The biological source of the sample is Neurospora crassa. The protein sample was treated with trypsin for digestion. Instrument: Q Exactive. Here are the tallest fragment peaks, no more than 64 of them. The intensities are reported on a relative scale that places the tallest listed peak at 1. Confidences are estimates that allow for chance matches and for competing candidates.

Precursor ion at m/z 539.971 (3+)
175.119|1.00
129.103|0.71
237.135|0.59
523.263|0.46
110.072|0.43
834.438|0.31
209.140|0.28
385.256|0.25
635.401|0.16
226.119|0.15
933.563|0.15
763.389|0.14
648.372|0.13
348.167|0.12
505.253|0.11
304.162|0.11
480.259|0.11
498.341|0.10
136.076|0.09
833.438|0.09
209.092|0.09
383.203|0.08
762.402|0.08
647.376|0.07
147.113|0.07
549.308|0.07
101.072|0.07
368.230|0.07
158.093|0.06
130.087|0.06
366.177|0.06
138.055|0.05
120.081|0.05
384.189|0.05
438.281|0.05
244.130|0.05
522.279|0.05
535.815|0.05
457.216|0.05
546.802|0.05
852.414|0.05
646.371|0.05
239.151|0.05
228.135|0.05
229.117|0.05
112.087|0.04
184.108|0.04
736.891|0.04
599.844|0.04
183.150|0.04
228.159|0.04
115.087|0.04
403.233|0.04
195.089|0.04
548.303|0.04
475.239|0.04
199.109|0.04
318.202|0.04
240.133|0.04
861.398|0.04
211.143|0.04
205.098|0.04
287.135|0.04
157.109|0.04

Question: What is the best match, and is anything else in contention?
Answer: KQYAGHGLQHLPLR - 99%

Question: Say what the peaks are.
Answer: y1 = 175.119; y3 = 385.256; y4 = 498.341; y5 = 635.401; y5²⁺ = 318.202; y8 = 933.563; y9²⁺ = 535.815; y11²⁺ = 599.844; y1-H2O = 157.109; y1-NH3 = 158.093; y3-NH3 = 368.230; y13-NH3²⁺ = 736.891; b2-H2O = 239.151; b2-NH3 = 240.133; b2-H2O²⁺ = 120.081; immonium Q = 101.072; immonium H = 110.072; immonium R-NH3 = 112.087; immonium Y = 136.076